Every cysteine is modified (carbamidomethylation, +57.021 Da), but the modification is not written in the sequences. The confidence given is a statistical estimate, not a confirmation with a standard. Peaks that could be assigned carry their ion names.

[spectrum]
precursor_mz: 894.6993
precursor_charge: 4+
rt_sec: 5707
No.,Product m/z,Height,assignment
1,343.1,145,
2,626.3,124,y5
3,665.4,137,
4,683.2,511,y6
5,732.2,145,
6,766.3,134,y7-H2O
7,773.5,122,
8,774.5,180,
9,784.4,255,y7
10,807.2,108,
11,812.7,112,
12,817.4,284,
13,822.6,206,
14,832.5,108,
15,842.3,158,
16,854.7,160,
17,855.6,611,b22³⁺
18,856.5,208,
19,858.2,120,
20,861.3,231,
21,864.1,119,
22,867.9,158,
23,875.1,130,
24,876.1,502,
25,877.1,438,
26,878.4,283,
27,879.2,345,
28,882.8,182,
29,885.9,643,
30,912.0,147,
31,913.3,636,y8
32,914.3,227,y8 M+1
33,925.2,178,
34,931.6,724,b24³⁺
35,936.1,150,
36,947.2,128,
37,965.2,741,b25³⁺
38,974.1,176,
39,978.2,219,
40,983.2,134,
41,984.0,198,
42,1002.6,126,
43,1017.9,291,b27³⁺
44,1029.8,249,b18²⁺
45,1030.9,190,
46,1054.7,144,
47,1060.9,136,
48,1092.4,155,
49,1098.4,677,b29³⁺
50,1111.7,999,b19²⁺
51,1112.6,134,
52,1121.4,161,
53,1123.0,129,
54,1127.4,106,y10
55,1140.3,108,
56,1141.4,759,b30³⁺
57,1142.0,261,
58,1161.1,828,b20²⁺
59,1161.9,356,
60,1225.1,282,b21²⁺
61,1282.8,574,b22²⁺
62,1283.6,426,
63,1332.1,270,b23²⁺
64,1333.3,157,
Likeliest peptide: SASYK[Label:13C(6)15N(2)]PVFVTEITDDLHFYVQDVETGTQLEK[Label:13C(6)15N(2)]
Assignment confidence: 0.99
Modified residues: a heavy SILAC label on K5 and a heavy SILAC label on K31
Elemental formula: C149[13C]12H243N33[15N]4O54
Monoisotopic mass: 3574.7690 Da
Mass error: -0.3 ppm
Source protein: Staphylococcal nuclease domain-containing protein 1 (SND1, Q7KZF4)
Taxon: Homo sapiens
Precursor neutral mass: 3574.768 Da

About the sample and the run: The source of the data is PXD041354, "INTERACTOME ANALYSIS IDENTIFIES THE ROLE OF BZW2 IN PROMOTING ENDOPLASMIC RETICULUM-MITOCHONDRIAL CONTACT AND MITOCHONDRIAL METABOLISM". The sample comes from Homo sapiens. Anti-FLAG M2 pull-down from SILAC-labelled HEK293 lysates (heavy Lys8/Arg10), on-bead SDS elution, methanol/chloroform precipitation, trypsin digest, C18 desalting; nanoLC C18 reversed phase, Orbitrap Fusion positive mode, data-dependent CID ion-trap MS/MS. Conditions of this sample: strain: HEK293; material: cells; genotype: stable BZW2 expression; extract: anti-FLAG immunoprecipitation. Proteolysis: trypsin. Spectra were recorded on Orbitrap Fusion using CID fragmentation. Fragment masses are of low resolution, good to about 0.5 m/z.